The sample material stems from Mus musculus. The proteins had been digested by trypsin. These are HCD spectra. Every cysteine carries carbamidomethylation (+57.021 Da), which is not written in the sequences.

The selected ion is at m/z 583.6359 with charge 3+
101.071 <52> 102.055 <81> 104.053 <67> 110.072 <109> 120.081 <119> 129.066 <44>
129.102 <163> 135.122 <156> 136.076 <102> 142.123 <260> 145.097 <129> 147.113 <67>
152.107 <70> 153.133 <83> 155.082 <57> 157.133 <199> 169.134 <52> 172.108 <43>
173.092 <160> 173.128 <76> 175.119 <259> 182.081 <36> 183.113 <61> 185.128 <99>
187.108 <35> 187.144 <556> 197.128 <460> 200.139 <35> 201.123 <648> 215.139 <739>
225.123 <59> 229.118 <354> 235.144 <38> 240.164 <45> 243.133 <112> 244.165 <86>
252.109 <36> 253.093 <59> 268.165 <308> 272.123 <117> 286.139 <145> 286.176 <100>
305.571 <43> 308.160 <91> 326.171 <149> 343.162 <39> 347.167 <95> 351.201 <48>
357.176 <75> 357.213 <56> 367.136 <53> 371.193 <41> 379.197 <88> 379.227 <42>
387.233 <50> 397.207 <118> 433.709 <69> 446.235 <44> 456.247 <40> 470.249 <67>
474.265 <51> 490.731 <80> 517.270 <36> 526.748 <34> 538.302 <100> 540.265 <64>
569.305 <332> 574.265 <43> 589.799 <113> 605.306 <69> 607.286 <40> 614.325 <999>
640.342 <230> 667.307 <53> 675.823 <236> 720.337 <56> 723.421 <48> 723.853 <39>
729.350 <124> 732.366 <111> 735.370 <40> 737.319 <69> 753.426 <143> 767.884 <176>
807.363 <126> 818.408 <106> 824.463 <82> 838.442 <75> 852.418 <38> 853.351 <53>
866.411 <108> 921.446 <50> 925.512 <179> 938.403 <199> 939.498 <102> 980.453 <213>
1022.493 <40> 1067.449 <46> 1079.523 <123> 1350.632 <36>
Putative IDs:
- ITAIGDVVNHDPAVGDR 0.99
Modifications: none; Calculated monoisotopic mass: 1747.8853 Da; Precursor error: +0.3 ppm; Matched intensity: 52%; Organism: Mus musculus; Neutral mass: 1747.886 Da; Peptide ends: one end was not made by the enzyme; Residues whose order the peaks leave open: G5-D6, G15-D16
Peak assignments: 110.072 [immonium H], 145.097 [int TA-CO], 155.082 [int TA-H2O], 157.133 [int AI-CO], 173.092 [int TA], 175.119 [y1], 185.128 [int AI], 187.144 [a2], 197.128 [b2-H2O], 215.139 [b2], 252.109 [int NH], 253.093 [int HD], 268.165 [b3-H2O], 272.123 [int GDV], 286.139 [int IGD], 286.176 [b3], 343.162 [int AVGD], 347.167 [y3], 357.176 [int AIGD], 367.136 [int NHD], 371.193 [int GDVV], 433.709 [y8^2+], 446.235 [y4], 490.731 [y9^2+], 517.270 [y5], 540.265 [y10^2+], 589.799 [y11^2+], 614.325 [y6], 667.307 [y13-NH3^2+], 675.823 [y13^2+], 723.853 [y14-NH3^2+], 729.350 [y7], 732.366 [y14^2+], 767.884 [y15^2+], 818.408 [y16^2+], 866.411 [y8], 980.453 [y9], 1079.523 [y10], 1350.632 [y13]